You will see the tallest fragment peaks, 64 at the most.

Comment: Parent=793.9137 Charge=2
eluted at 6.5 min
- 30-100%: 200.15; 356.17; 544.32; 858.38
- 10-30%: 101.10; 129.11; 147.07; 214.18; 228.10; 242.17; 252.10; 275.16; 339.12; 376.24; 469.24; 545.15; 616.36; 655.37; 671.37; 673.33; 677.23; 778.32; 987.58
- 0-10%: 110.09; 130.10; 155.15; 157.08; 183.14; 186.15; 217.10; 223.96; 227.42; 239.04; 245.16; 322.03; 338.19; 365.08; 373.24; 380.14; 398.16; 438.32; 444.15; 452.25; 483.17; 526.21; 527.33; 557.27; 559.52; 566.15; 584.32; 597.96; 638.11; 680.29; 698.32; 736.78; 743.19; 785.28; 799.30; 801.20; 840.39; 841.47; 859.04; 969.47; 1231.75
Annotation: 147.07 -> y1 +K, 275.16 -> y3 +GA, 376.24 -> y4 +T, 544.32 -> y6 +PA, 673.33 -> y7 +E, 858.38 -> y9 +GK, 987.58 -> y10 +E, 1231.75 -> y12 +LM, 616.36 -> y12++, 680.29 -> y13++ +Q, 736.78 -> y14++ +L, 228.10 -> b2 +NL, 356.17 -> b3 +Q, 469.24 -> b4 +L, 129.11 -> y1-H2O, 526.21 -> y6-H2O, 527.33 -> y6-NH3, 655.37 -> y7-H2O, 840.39 -> y9-H2O, 841.47 -> y9-NH3, 969.47 -> y10-H2O, 671.37 -> y13-H2O++, 338.19 -> b3-H2O, 339.12 -> b3-NH3, 452.25 -> b4-NH3, 200.15 -> a2, 545.15 -> y6 isotope
Top candidate: NLQLMEGKEPATGAK
Conf.: 99%
Calculated mass: 1585.8134 Da
Error: -0.3 ppm
Cleavages seen: 11 of 14
Stretches of unproven order: G7-K8, P10-A11, G13-A14

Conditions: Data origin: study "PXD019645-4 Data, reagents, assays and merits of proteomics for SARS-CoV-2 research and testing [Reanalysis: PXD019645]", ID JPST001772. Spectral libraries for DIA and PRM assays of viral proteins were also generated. Proteins were cut into peptides with trypsin. The peptides were measured on Orbitrap Fusion Lumos. Expect fragment mass errors of up to 0.5 m/z.